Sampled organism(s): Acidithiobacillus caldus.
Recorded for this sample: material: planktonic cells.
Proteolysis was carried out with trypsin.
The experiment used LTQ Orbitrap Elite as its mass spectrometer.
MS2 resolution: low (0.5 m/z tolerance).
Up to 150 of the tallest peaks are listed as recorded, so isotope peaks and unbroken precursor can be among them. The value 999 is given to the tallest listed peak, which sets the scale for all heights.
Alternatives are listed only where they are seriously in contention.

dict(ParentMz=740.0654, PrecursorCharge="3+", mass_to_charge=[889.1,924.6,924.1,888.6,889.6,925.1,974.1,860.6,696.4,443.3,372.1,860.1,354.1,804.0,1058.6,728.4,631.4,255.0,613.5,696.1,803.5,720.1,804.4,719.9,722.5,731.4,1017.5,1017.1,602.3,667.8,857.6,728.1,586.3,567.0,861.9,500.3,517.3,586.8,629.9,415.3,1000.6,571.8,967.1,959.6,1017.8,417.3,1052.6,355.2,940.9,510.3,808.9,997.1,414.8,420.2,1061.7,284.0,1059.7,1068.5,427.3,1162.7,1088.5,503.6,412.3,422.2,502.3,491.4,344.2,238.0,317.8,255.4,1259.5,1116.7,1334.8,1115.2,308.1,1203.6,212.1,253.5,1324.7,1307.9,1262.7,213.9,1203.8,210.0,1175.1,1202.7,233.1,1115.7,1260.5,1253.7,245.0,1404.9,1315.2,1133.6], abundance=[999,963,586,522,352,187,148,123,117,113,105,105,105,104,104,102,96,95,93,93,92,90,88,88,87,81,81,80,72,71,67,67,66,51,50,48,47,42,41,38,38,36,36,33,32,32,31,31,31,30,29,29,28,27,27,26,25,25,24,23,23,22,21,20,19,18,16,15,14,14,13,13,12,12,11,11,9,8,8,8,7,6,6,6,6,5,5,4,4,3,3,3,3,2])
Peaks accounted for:
924.1	y17++ or b18++
888.6	y16++
443.3	b5
372.1	b4 or y3
860.1	y15++
354.1	b4-H2O or y3-H2O
255.0	b3-H2O
613.5	b7
696.1	b14++
803.5	y14++
1017.5	y19++
857.6	b9
500.3	b6
959.6	y8
1052.6	y20++
414.8	y7++
ID: [Carbamyl]-AASVAGLMITTEAMITELPKK (fairly confident, 90%)
Precursor mass error: -0.2 ppm
Explained intensity: 30%
Bond coverage: 8 of 20
Protein match: Chaperonin GroEL (groEL, A0A1E7YW66)
Protein positions: 507-527
Protein's organism: Acidithiobacillus caldus
Measured neutral mass: 2217.174 Da
Stretches of unproven order: S3-A5, M8-I9, T10-A13, I15-K21